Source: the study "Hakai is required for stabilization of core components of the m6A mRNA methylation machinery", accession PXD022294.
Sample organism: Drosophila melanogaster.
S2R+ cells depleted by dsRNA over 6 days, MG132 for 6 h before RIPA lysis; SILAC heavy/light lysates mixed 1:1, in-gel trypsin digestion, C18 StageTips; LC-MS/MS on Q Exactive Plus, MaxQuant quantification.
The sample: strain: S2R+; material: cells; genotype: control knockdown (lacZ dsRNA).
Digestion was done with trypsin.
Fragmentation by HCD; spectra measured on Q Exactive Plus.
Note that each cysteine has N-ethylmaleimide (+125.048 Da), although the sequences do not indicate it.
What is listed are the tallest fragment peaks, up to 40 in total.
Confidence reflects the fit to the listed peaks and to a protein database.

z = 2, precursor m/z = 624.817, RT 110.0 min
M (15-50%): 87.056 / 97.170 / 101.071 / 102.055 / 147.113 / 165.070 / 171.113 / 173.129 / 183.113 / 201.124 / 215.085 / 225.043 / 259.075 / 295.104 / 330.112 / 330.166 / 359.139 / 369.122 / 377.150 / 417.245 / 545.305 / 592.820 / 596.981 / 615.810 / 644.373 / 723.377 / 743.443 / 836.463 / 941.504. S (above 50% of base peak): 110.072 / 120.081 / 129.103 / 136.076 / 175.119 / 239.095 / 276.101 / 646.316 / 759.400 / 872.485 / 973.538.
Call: M[Oxidation]QTLINDIER
Posterior probability: 0.99
Lower-ranked matches: none found
Modifications: oxidation on M1
Elemental formula: C51H89N15O19S
Bonds covered: 6 of 9
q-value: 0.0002
Taxon: Drosophila melanogaster
Ion assignments: 87.056 = imm N, 101.071 = imm Q, 102.055 = imm E, 175.119 = y1, 259.075 = b2-17, 276.101 = b2, 359.139 = b3-18, 377.150 = b3, 417.245 = y3, 592.820 = precursor-64^2+, 615.810 = precursor-18^2+, 646.316 = y5, 759.400 = y6, 872.485 = y7, 973.538 = y8